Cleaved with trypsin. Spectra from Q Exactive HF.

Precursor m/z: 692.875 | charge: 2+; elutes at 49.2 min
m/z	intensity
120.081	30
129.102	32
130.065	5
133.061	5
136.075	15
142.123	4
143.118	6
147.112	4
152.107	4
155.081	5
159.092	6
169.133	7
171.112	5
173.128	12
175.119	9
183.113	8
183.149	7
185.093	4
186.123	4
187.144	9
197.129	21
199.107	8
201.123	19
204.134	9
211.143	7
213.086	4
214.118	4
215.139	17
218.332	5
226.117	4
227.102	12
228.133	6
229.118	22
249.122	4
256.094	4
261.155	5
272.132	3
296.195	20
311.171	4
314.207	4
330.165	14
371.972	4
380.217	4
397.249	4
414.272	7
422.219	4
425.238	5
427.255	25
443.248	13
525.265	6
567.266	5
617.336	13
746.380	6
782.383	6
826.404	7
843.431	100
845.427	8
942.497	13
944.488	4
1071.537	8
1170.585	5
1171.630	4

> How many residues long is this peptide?
12 residues in total.

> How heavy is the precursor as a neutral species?
1383.735 Da. Working: subtract the proton mass 1.00728 from the m/z, then multiply by 2.

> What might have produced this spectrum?
LTVEVPELNTNR (0.99)

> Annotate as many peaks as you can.
173.128: internal TV-CO
175.119: y1
183.113: internal TV-H2O
187.144: a2
197.129: b2-H2O
199.107: internal PE-CO
201.123: internal TV
215.139: b2
227.102: internal PE
228.133: internal LN
229.118: internal VE
272.132: y2-NH3
296.195: b3-H2O
314.207: b3
330.165: internal TVE
422.219: y7++
425.238: b4-H2O
443.248: b4
617.336: y5
746.380: y6
826.404: y7-NH3
843.431: y7
942.497: y8
1071.537: y9